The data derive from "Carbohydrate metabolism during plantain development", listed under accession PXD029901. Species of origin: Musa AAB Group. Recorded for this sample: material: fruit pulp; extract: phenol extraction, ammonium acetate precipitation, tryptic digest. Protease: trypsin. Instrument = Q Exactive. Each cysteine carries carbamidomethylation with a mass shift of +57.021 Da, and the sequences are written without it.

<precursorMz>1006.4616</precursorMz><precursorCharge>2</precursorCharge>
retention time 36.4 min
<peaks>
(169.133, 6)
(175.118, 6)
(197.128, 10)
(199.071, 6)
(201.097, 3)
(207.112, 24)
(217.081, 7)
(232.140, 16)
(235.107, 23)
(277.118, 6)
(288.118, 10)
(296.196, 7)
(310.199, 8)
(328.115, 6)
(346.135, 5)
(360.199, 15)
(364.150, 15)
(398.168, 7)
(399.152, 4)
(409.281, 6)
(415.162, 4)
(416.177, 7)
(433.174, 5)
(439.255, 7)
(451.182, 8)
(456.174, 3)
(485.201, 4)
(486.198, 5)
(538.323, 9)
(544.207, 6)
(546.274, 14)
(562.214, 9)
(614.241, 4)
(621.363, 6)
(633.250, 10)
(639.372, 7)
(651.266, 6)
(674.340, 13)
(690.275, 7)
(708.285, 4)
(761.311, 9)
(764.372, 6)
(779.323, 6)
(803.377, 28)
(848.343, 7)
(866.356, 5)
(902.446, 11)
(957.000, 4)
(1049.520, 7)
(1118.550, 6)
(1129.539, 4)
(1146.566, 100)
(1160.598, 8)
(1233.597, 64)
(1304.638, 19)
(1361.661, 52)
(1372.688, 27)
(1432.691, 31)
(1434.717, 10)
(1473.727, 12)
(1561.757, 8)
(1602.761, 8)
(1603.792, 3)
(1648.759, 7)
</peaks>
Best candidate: SFESEAGASPFVEQWQGR
Probability correct: 99%
Formula: C89H126N24O30 | Calculated mass: 2010.9072 Da | Error: +0.7 ppm | Share of listed intensity explained: 73% | Bonds covered: 16 of 17 | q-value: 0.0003 | Order not fixed by the main ion series: S1-F2
Ion assignments:
y1	175.12
y2	232.14
y3	360.20
y4	546.27
y5	674.34
y6	803.38
y7	902.45
y8	1049.52
y9	1146.57
y10	1233.60
y11	1304.64
y12	1361.66
y13	1432.69
y14	1561.76
y15	1648.76
b2	235.11
b3	364.15
b4	451.18
b6	651.27
b7	708.29
b8	779.32
b9	866.36
y9-NH3	1129.54
b3-H2O	346.14
b4-H2O	433.17
b5-H2O	562.21
b6-H2O	633.25
b7-H2O	690.28
b8-H2O	761.31
b9-H2O	848.34
a2	207.11
ES-H2O internal	199.07
ES internal	217.08
FE internal	277.12
SEA internal	288.12